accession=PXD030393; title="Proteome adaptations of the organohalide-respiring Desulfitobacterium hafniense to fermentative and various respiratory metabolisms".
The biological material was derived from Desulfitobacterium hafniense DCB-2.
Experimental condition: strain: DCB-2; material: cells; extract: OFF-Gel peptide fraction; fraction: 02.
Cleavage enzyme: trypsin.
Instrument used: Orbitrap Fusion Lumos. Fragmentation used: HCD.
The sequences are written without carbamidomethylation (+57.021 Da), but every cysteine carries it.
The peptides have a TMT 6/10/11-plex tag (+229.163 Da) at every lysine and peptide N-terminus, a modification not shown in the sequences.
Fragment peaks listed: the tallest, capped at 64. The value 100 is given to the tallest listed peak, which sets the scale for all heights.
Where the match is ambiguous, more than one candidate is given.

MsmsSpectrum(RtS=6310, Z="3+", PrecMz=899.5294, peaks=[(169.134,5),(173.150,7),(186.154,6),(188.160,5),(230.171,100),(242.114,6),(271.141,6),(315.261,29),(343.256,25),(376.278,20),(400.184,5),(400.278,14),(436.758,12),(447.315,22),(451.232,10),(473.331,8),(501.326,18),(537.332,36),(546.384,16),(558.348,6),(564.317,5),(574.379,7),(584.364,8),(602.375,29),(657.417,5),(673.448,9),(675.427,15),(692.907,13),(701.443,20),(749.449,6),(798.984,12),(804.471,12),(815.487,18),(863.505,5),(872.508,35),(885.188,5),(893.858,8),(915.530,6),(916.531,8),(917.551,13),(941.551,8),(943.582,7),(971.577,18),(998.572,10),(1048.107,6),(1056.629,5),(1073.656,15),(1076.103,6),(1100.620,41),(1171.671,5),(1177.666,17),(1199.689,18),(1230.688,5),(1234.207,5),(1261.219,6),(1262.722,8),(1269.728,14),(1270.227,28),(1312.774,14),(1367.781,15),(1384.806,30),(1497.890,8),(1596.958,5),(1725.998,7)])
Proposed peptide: IGTTVNGVEVLPVDRLEEVAK
ID confidence: 0.99
PTMs: only the fixed ones; Calculated mass: 2695.5526 Da; Observed mass: 2695.566 Da
Annotation: 376.278 = y1 | 447.315 = y2 | 546.384 = y3 | 675.427 = y4 | 804.471 = y5 | 917.551 = y6 | 1073.656 = y7 | 537.332 = y7(2+) | 1384.806 = y10 | 692.907 = y10(2+) | 1497.890 = y11 | 749.449 = y11(2+) | 1596.958 = y12 | 798.984 = y12(2+) | 1725.998 = y13 | 863.505 = y13(2+) | 941.551 = y15(2+) | 998.572 = y16(2+) | 1048.107 = y17(2+) | 1177.666 = y20(2+) | 343.256 = b1 | 400.278 = b2 | 501.326 = b3 | 602.375 = b4 | 701.443 = b5 | 815.487 = b6 | 872.508 = b7 | 971.577 = b8 | 1100.620 = b9 | 1199.689 = b10 | 1312.774 = b11 | 1076.103 = b18(2+) | 657.417 = y4-18 | 1056.629 = y7-17 | 1367.781 = y10-17 | 584.364 = b4-18 | 315.261 = a1 | 473.331 = a3 | 574.379 = a4 | 673.448 = a5 | 943.582 = a8 | 893.858 = prec-17(3+) | 271.141 = int. VNG | 400.184 = int. NGVE | 230.171 = intact tag